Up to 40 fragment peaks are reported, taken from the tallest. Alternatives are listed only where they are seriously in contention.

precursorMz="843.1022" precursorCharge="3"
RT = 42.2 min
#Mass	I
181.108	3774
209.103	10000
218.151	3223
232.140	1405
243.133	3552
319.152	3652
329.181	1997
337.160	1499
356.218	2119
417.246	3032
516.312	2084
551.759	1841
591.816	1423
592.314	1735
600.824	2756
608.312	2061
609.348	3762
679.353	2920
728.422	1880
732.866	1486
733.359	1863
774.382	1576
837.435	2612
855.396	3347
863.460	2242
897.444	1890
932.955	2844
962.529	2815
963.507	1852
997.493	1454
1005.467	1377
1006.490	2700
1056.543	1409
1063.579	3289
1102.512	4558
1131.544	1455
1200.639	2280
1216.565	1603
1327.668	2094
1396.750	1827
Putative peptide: HAQGTIAYTTSPVHTVEAFVAQAK
Assignment confidence: 0.99
PTMs: none; Elemental formula: C113H175N31O35; Share of listed intensity explained: 70%; Bonds covered: 14 of 23; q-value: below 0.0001; Precursor neutral mass: 2526.285 Da
Ions assigned: a_2+ 181.108, b_2+ 209.103, y_2+ 218.151, b_3-H2O+ 319.152, y_3-NH3+ 329.181, b_3+ 337.160, y_4+ 417.246, y_5+ 516.312, y_11-H2O++ 591.816, y_11-NH3++ 592.314, y_11++ 600.824, b_6+ 608.312, b_7+ 679.353, b_14++ 732.866, b_15-H2O++ 774.382, p-NH3+++ 837.435, y_8+ 863.460, b_17++ 897.444, b_18++ 932.955, y_9+ 962.529, b_19-H2O++ 997.493, b_19++ 1006.490, y_10+ 1063.579, b_11+ 1131.544, y_11+ 1200.639, b_13+ 1327.668, y_13+ 1396.750

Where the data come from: The enzyme used for digestion was trypsin. The instrument in this experiment was Q Exactive.